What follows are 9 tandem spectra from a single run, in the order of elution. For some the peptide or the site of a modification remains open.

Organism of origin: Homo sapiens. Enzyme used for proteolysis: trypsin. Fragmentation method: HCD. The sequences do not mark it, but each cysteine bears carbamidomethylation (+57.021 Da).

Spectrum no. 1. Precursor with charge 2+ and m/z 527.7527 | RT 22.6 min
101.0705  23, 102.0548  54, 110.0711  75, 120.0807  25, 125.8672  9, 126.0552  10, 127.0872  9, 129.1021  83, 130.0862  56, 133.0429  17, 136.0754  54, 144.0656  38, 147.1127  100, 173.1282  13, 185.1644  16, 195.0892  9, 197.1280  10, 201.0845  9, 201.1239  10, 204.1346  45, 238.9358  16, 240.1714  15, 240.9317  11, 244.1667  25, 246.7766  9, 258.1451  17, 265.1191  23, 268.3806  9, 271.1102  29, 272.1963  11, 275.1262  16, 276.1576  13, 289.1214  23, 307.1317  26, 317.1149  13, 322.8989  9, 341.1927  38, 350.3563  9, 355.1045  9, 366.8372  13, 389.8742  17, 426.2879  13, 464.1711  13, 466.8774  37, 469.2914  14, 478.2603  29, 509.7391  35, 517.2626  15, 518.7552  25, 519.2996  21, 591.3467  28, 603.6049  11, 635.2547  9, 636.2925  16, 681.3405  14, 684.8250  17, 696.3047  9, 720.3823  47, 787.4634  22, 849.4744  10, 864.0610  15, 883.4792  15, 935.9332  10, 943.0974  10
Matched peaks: 102.05 immonium E, 110.07 immonium H, 129.10 y(1)-H2O, 130.09 y(1)-NH3, 136.08 immonium Y, 144.07 a(1), 147.11 y(1), 195.09 int HG, 204.13 y(2), 275.13 int HH, 307.13 a(2), 317.11 b(2)-H2O, 341.19 y(3), 464.17 b(3), 478.26 y(4), 518.76 precursor-H2O^2, 591.35 y(5), 696.30 b(5)-H2O, 720.38 y(6)
Best candidate: [Acetyl]-EYEIHHGK
Estimated probability: 99%
Theoretical neutral mass: 1053.4880 Da
Share of listed intensity explained: 52%
From protein: DnaJ homolog subfamily C member 10 (DNAJC10, Q8IXB1)
Organism: Homo sapiens
Measured neutral mass: 1053.491 Da

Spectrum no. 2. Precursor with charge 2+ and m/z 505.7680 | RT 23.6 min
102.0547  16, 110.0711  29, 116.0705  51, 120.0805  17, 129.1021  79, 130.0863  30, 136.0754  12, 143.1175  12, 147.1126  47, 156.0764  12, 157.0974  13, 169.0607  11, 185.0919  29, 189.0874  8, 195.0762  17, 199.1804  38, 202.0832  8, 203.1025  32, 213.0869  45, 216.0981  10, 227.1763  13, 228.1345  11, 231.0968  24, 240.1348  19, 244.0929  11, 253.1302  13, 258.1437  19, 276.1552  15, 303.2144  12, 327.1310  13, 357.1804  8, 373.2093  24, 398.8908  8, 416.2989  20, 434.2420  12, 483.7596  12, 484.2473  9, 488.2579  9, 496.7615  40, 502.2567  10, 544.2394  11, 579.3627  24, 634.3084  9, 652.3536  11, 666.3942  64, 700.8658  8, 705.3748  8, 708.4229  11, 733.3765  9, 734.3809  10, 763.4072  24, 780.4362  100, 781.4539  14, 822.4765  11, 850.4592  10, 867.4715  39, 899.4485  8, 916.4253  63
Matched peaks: 116.07 a(1), 129.10 y(1)-H2O, 130.09 y(1)-NH3, 136.08 immonium Y, 147.11 y(1), 202.08 int SN, 203.10 a(2), 213.09 b(2)-H2O, 231.10 b(2), 303.21 y(2), 327.13 b(3)-H2O, 416.30 y(3), 434.24 y(7)^2, 496.76 precursor-H2O^2, 579.36 y(4), 666.39 y(5), 763.41 y(6)-NH3, 780.44 y(6), 867.47 y(7)
Best candidate: [Acetyl]-TSNSYLRK
Estimated probability: 99%
Theoretical neutral mass: 1009.5193 Da
Share of listed intensity explained: 54%
From protein: AP-1 complex subunit gamma-1 (AP1G1, O43747)
Organism: Homo sapiens
Measured neutral mass: 1009.521 Da

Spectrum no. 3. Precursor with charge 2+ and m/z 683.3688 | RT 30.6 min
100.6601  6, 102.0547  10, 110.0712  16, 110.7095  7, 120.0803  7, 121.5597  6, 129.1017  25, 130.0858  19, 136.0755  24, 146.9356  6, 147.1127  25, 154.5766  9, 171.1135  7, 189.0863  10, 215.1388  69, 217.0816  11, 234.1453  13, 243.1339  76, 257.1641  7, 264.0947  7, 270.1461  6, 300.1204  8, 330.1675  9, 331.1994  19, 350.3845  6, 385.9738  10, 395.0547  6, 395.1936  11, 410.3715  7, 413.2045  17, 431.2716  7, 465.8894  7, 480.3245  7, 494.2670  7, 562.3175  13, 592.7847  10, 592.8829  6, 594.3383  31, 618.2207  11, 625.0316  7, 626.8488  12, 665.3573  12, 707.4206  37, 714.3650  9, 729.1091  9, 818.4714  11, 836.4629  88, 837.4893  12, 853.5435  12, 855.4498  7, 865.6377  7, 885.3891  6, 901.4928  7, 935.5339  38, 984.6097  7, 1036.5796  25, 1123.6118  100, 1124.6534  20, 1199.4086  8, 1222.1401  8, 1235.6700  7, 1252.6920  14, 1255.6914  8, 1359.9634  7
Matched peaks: 102.05 immonium E, 129.10 y(1)-H2O, 130.09 y(1)-NH3, 136.08 immonium Y, 147.11 y(1), 189.09 int ST, 215.14 a(2), 217.08 int ES, 243.13 b(2), 330.17 b(3), 413.20 b(4)-H2O, 431.27 y(3), 594.34 y(4), 707.42 y(5), 836.46 y(6), 935.53 y(7), 1036.58 y(8), 1123.61 y(9)
Best candidate: LESTVEIYRQK
Estimated probability: 99%
Theoretical neutral mass: 1364.7300 Da
Share of listed intensity explained: 60%
From protein: Protein Hook homolog 1 (HOOK1, Q9UJC3)
Organism: Homo sapiens
Measured neutral mass: 1364.723 Da

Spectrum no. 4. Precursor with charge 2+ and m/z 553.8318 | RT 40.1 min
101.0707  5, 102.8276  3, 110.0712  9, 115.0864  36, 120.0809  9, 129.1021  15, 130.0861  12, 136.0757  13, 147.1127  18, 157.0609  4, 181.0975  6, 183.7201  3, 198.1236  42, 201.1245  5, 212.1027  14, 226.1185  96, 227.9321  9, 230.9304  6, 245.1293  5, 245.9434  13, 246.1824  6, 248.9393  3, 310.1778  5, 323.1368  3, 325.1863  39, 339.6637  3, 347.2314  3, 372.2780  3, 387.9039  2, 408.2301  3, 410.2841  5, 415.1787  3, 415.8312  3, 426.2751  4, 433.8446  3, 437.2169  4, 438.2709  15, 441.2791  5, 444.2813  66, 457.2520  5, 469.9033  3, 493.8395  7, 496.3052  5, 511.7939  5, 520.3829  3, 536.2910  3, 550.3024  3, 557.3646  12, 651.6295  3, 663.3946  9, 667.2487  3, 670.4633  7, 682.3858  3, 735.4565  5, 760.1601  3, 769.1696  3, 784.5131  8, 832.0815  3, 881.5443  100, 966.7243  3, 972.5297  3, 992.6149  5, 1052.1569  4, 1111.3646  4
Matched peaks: 101.07 immonium Q, 129.10 y(1)-H2O, 130.09 y(1)-NH3, 147.11 y(1), 198.12 a(2), 201.12 int TV, 212.10 int PN, 226.12 b(2), 246.18 y(2), 325.19 int PNI, 347.23 y(3), 426.28 y(4)-H2O, 437.22 b(4), 438.27 int PNII, 441.28 y(8)^2, 444.28 y(4), 496.31 y(9)-H2O^2, 550.30 b(5), 557.36 y(5), 663.39 b(6), 881.54 y(8)
Best candidate: PQPNIIPTVK
Estimated probability: 99%
Theoretical neutral mass: 1105.6495 Da
Share of listed intensity explained: 67%
From protein: Translocation protein SEC63 homolog (SEC63, Q9UGP8)
Organism: Homo sapiens
Measured neutral mass: 1105.649 Da

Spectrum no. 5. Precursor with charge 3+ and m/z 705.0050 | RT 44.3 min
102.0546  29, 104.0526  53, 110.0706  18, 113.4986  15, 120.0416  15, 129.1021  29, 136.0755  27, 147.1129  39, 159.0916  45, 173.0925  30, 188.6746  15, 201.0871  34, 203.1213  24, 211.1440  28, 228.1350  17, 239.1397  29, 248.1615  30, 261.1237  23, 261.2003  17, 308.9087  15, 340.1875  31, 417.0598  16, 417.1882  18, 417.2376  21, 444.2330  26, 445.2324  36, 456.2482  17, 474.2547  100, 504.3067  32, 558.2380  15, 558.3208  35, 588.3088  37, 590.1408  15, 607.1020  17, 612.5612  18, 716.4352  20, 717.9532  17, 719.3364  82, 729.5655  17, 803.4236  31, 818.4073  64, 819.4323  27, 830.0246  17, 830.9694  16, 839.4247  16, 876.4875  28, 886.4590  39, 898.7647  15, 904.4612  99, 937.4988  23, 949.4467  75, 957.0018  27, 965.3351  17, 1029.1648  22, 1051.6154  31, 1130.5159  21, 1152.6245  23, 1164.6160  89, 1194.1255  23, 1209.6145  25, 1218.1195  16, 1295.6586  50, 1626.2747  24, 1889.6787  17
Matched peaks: 102.05 immonium E, 104.05 immonium M, 129.10 y(1)-H2O, 136.08 immonium Y, 147.11 y(1), 173.09 a(2), 201.09 b(2), 248.16 y(2), 456.25 y(4)-H2O, 474.25 y(4), 588.31 y(5), 719.34 y(6), 818.41 y(7), 886.46 b(8)-H2O, 904.46 b(8), 949.45 y(8)
Best candidate: AEFVRAETPYMVMNPETK
Estimated probability: 99%
Theoretical neutral mass: 2112.0020 Da
Share of listed intensity explained: 41%
From protein: Cartilage intermediate layer protein 1 (CILP, O75339)
Organism: Homo sapiens
Measured neutral mass: 2111.993 Da

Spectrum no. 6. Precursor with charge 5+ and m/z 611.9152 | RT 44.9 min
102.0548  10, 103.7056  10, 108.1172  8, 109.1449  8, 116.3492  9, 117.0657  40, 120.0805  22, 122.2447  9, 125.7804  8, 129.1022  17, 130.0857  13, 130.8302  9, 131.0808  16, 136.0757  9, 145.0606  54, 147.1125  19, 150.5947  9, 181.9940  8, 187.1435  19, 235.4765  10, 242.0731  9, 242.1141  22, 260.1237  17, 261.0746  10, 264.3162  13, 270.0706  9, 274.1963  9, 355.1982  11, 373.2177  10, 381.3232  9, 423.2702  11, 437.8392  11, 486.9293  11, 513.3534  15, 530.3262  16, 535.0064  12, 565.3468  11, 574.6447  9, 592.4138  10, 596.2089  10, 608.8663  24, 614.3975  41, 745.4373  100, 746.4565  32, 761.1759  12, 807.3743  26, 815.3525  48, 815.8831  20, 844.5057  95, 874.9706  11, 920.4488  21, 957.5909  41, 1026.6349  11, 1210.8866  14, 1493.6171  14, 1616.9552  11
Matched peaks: 102.05 immonium E, 117.07 a(2), 120.08 immonium F, 129.10 y(1)-H2O, 130.09 y(1)-NH3, 136.08 immonium Y, 145.06 b(2), 147.11 y(1), 242.11 int SAT-H2O, 260.12 int SAT, 355.20 int GPIS, 513.35 y(4), 565.35 y(10)^2, 614.40 y(5), 745.44 y(6), 815.35 b(14)^2, 844.51 y(7), 957.59 y(8)
Best candidate: SGNEGREFYM[Oxidation]RQTGPISATLVMTRPIK
Estimated probability: 90%
Theoretical neutral mass: 3054.5379 Da
Share of listed intensity explained: 55%
From protein: Fibulin-5 (FBLN5, Q9UBX5)
Organism: Homo sapiens
Measured neutral mass: 3054.540 Da

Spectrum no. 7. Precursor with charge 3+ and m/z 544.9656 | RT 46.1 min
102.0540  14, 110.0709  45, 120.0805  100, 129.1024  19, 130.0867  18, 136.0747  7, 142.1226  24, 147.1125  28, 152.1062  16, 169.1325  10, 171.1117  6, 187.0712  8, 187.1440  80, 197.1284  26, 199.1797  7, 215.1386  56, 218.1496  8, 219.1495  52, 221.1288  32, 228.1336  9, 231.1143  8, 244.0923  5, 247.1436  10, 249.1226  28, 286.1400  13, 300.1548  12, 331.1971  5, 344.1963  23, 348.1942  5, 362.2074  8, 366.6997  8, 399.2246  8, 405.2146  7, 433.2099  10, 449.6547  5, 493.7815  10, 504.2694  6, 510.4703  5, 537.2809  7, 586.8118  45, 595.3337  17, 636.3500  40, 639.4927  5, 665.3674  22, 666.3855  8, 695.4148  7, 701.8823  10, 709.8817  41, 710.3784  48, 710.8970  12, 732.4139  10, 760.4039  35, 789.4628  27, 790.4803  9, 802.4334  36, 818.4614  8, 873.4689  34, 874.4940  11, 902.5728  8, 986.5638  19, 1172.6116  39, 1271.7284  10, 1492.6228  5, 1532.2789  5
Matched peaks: 102.05 immonium E, 110.07 immonium H, 120.08 immonium F, 129.10 y(1)-H2O, 130.09 y(1)-NH3, 147.11 y(1), 187.07 int GE, 187.14 a(2), 197.13 b(2)-H2O, 215.14 b(2), 218.15 y(2), 219.15 int FV-CO, 221.13 int TF-CO, 231.11 int TF-H2O, 247.14 int FV, 249.12 int TF, 286.14 int VGE, 300.15 int GEL, 344.20 b(3)-H2O, 348.19 int TFV, 362.21 b(3), 399.22 int VGEL, 405.21 int TFVG, 433.21 int FVGE, 493.78 y(9)^2, 504.27 b(10)-H2O^2, 586.81 y(11)^2, 636.35 y(12)^2, 665.37 y(6), 709.88 y(13)^2, 710.38 y(13)^2 isotope, 760.40 y(14)^2, 802.43 y(7), 873.47 y(8), 986.56 y(9), 1172.61 y(11)
Best candidate: LTFVGELAHGRFSAK
Estimated probability: 99%
Theoretical neutral mass: 1631.8784 Da
Share of listed intensity explained: 79%
From protein: Endoplasmic reticulum mannosyl-oligosaccharide 1,2-alpha-mannosidase (MAN1B1, Q9UKM7)
Organism: Homo sapiens
Measured neutral mass: 1631.875 Da

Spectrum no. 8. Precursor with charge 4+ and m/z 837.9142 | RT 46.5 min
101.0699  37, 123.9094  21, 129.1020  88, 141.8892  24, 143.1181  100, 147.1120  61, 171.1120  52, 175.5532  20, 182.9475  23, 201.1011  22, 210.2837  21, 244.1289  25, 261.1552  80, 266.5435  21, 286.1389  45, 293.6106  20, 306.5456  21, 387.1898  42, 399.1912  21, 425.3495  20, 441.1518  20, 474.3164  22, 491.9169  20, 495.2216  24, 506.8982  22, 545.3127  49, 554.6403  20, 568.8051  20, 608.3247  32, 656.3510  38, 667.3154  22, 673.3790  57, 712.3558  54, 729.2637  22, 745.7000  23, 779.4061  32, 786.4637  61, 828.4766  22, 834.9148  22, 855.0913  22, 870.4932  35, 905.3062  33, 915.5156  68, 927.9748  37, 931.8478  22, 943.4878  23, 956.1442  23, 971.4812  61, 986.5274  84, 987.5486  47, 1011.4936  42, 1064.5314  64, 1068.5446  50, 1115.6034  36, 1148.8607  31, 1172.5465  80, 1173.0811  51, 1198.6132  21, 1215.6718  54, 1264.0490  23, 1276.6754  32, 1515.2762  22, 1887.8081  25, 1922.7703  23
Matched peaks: 101.07 immonium Q, 129.10 y(1)-H2O, 147.11 y(1), 244.13 y(2)-NH3, 261.16 y(2), 545.31 y(5), 608.32 y(11)^2, 656.35 y(12)-NH3^2, 745.70 b(18)^3, 986.53 y(9), 1173.08 b(19)-H2O^2, 1198.61 y(11)-NH3
Best candidate: NRTENSERERDVYEELLTQAEIQGNINK
Estimated probability: 60%
Measured neutral mass: 3347.628 Da

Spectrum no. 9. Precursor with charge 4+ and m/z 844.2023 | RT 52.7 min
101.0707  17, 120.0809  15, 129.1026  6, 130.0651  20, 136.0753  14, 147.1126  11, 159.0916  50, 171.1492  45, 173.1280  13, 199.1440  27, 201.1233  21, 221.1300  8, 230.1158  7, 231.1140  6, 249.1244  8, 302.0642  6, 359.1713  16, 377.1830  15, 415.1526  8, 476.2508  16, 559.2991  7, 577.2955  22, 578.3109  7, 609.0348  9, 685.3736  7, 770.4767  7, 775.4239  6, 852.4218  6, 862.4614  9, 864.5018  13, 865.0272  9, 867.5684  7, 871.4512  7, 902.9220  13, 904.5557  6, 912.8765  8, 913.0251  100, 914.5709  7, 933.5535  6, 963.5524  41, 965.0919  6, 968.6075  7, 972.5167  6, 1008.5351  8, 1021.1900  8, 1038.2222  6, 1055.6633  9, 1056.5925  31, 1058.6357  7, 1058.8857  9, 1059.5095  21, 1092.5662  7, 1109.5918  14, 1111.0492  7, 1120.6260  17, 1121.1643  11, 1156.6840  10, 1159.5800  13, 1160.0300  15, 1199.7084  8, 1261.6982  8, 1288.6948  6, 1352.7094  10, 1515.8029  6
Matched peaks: 101.07 immonium Q, 120.08 immonium F, 129.10 y(1)-H2O, 136.08 immonium Y, 147.11 y(1), 159.09 immonium W, 173.13 int VT-CO, 201.12 int VT, 221.13 a(2), 230.12 int TQ, 231.11 b(2)-H2O, 249.12 b(2), 359.17 b(3)-H2O, 377.18 b(3), 476.25 b(4), 577.30 b(5), 864.50 y(15)^2, 913.03 y(16)^2, 963.55 y(17)^2, 1056.59 y(18)^2, 1120.63 y(19)^2
Best candidate: FTQVTPTSLSAQWTPPNVQLTGYRVRVTPK isolated at M+1
Estimated probability: 80%
Alternatives: FTQVTPTSLSAQ[Deamidated]WTPPNVQLTGYRVRVTPK (10%)
From protein: Fibronectin (FN1, P02751)
Organism: Homo sapiens
Measured neutral mass: 3372.780 Da (M+1 peak)